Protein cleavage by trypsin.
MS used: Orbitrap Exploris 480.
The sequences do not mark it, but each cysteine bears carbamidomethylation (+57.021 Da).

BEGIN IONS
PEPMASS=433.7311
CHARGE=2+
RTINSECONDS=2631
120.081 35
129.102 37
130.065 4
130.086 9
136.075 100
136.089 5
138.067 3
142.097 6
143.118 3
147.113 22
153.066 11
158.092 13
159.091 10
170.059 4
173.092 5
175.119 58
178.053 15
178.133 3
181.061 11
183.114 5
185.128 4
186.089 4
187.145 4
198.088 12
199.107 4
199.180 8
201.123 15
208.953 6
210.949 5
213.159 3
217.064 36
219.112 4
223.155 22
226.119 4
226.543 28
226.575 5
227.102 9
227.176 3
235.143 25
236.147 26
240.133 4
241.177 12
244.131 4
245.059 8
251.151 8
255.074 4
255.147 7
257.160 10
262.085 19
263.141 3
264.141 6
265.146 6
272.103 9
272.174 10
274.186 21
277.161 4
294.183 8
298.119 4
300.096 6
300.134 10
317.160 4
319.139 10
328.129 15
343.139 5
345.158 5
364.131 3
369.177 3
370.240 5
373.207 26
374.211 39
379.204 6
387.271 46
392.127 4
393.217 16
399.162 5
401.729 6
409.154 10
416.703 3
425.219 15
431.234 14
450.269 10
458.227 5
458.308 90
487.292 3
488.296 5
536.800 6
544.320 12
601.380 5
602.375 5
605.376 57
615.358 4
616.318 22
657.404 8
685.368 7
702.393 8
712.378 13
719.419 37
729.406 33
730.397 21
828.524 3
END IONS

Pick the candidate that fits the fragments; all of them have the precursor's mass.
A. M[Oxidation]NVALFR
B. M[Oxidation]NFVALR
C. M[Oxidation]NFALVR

Candidate C: M[Oxidation]NFALVR. The matched b and y ions number 4 for A, 6 for B and 8 for C.

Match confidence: secure, 99%
Identified fragments: [(120.081, "immonium F"), (158.092, "y_1-NH3"), (175.119, "y_1"), (198.088, "b_2-CH4SO"), (245.059, "b_2-NH3"), (257.160, "y_2-NH3"), (262.085, "b_2"), (274.186, "y_2"), (370.240, "y_3-NH3"), (387.271, "y_3"), (392.127, "b_3-NH3"), (401.729, "precursor-CH4SO++"), (409.154, "b_3"), (425.219, "precursor-NH3++"), (458.308, "y_4"), (605.376, "y_5"), (702.393, "y_6-NH3"), (719.419, "y_6")]